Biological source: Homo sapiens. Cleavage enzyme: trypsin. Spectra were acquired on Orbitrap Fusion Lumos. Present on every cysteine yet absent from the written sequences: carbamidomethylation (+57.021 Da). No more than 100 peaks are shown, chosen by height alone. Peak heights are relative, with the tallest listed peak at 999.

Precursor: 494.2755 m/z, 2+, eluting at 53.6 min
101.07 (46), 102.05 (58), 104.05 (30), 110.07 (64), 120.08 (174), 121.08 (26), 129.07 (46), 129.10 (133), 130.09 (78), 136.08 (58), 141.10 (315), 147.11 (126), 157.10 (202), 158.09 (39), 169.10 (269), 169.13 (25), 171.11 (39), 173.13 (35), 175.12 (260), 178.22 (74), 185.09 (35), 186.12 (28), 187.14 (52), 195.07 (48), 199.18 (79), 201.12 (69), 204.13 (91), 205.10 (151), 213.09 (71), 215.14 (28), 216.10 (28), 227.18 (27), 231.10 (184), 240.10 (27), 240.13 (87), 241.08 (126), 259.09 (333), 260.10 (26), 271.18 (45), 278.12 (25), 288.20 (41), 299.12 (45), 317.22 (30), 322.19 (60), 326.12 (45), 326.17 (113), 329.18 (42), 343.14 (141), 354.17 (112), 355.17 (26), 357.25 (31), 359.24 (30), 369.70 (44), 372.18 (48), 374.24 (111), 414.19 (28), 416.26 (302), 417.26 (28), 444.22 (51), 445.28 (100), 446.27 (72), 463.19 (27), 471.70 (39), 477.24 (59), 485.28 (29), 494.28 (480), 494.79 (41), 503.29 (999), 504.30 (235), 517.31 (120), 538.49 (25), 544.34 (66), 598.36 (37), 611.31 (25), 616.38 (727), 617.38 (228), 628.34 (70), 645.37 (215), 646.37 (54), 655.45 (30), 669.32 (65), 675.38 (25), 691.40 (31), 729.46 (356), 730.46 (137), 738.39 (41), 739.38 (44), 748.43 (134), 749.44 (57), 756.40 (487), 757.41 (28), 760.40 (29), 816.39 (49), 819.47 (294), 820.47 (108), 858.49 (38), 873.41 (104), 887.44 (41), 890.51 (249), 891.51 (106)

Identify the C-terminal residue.
R, that is, arginine.

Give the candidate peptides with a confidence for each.
EEILSGALR, 99%

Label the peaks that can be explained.
y5 (503.29) | y6 (616.38) | p(2+) (494.28) | y7 (729.46) | b2 (259.09) | y4 (416.26) | y1 (175.12) | y5+i (504.30) | y6+i (617.38) | a2 (231.10) | y7+i (730.46) | b2-H2O (241.08) | b3-H2O (354.17) | a1 (102.05) | b3 (372.18) | y2-NH3 (271.18) | internal LSGA (329.18) | y2 (288.20) | y1-NH3 (158.09) | y3 (359.24) | internal SGA (216.10) | y4+i (417.26) | b3-H2O+i (355.17) | b6-H2O (611.31)

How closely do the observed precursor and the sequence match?
Theoretical m/z = 494.2771, thus error = -3.2 ppm.

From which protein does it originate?
Rab3 GTPase-activating protein non-catalytic subunit (RAB3GAP2, Q9H2M9), residues 27 to 35.

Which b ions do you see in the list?
b2 and b3.